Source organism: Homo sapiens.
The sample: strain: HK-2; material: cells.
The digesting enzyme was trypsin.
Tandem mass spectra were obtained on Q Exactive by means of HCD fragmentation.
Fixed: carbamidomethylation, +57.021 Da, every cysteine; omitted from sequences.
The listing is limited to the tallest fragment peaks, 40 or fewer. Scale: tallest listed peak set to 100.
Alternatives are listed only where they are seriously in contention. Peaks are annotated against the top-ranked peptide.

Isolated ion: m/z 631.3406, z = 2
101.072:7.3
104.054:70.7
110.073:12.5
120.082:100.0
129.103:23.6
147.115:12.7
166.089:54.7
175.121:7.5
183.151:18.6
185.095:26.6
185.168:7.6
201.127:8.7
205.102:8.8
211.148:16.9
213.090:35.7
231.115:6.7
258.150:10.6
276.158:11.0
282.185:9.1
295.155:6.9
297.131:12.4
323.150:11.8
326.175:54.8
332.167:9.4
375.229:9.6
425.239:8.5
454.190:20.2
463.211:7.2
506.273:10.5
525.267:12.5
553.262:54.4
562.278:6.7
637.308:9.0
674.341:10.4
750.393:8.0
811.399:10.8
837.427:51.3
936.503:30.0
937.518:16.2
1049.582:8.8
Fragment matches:
y1+ +K	147.115
y2+ +E	276.158
y3+ +V	375.229
y4+ +M	506.273
y5+ +M	637.308
y6+ +L	750.393
y7+ +S	837.427
y8+ +V	936.503
y9+ +L	1049.582
b2+ +DP	213.090
b3+ +L	326.175
b4+ +V	425.239
y1-H2O+	129.103
y2-H2O+	258.150
a2+	185.095
int(PL-CO)	183.151
int(SL)	201.127
int(PL)	211.148
int(SLM)	332.167
int(SLMM)	463.211
imm. M	104.054
Suggested sequence: DPLVSLMMVEK - 99%
Molecular formula: C55H96N12O17S2 | Explained intensity: 54% | Bonds covered: 9 of 10 | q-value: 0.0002 | Source protein: 26S proteasome regulatory subunit 8 (PSMC5, P62195) | Organism: Homo sapiens